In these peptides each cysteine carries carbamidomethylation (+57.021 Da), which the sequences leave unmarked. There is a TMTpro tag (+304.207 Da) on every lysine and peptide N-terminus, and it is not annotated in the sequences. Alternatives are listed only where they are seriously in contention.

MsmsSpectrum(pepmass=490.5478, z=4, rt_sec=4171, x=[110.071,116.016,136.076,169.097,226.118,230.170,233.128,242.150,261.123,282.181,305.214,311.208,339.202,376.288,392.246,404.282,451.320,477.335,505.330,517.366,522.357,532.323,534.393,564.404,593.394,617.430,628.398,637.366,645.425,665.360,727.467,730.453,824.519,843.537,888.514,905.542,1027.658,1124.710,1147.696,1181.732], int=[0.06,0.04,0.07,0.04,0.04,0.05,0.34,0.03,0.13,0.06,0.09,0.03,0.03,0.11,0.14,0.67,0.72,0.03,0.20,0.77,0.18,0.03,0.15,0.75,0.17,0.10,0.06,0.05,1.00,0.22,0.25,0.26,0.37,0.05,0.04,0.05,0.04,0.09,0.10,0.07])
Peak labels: {"y1": 451.320, "y2": 522.357, "y3": 593.394, "y4": 730.453, "y5": 843.537, "y7": 1027.658, "y8": 1124.710, "y9": 1181.732, "b1": 392.246, "b2": 505.330, "b3": 665.360, "a2": 477.335, "a3": 637.366, "int(GPA)": 226.118, "int(PAL)": 282.181, "int(LGPA)": 339.202, "int(PALIH)": 532.323, "immonium H": 110.071, "cleaved tag": 305.214}
Possible sequences:
1. SLCLGPALIHAAK (confidence 99%)
PTMs: only the fixed ones
Molecular formula: C76[13C]14H153N19[15N]4O22S
Calculated mass: 1958.1632 Da
Precursor mass error: -0.6 ppm
Share of listed intensity explained: 33%
Cleavages seen: 11 of 12
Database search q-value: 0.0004
From protein: Succinate dehydrogenase cytochrome b560 subunit, mitochondrial (Sdhc, F7FI92)
Position in protein: 105-117
Precursor neutral mass: 1958.162 Da

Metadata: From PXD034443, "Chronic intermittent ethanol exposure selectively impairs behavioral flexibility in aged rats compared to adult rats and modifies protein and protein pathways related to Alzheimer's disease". The analysed material came from Rattus norvegicus. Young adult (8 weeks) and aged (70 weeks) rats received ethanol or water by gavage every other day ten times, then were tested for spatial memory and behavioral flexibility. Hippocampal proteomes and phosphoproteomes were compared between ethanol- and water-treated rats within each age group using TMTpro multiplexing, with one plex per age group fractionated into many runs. Enzyme: trypsin. Mass spectrometer used: Q Exactive HF.